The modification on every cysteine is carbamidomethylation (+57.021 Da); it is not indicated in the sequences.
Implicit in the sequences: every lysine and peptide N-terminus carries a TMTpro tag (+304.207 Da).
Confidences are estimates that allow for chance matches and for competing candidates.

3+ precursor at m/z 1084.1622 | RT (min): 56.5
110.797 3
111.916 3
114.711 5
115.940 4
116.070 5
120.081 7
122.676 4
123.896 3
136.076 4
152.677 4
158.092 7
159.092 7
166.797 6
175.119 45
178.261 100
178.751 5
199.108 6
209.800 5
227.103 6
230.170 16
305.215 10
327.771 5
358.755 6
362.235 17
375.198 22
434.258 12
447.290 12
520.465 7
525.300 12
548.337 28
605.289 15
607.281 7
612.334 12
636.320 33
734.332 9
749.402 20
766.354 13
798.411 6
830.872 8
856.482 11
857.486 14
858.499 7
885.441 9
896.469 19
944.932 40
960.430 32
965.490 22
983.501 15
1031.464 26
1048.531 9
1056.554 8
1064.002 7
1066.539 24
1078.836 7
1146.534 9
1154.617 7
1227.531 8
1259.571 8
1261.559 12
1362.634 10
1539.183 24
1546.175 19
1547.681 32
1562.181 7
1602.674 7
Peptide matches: {"GYSWSQFSDVEENRTEAPEETEAER": "99%"}
PTMs: only the fixed ones
Theoretical neutral mass: 3249.4659 Da
Backbone bonds with an ion: 15 of 24
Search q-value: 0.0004
Stretches of unproven order: Q6-D9, V10-E11, N13-R14, T15-E16, P18-E19, T21-E22, A23-E24
Matched peaks: 120.081: imm F, 136.076: imm Y, 158.092: y1-NH3, 159.092: imm W, 175.119: y1, 305.215: tag ion, 362.235: b1, 375.198: y3, 525.300: b2, 605.289: y5, 612.334: b3, 734.332: y6, 766.354: y13++, 798.411: b4, 830.872: y14++, 885.441: b5, 944.932: y16++, 960.430: y8, 1031.464: y9, 1261.559: y11, 1362.634: b9

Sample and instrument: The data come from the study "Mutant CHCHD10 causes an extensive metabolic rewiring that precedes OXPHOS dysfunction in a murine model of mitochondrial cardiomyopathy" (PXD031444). The sample analysed here came from Mus musculus. The sample: material: heart. Enzyme used for proteolysis: trypsin. Instrument used: Orbitrap Fusion Lumos. Fragmentation used: HCD.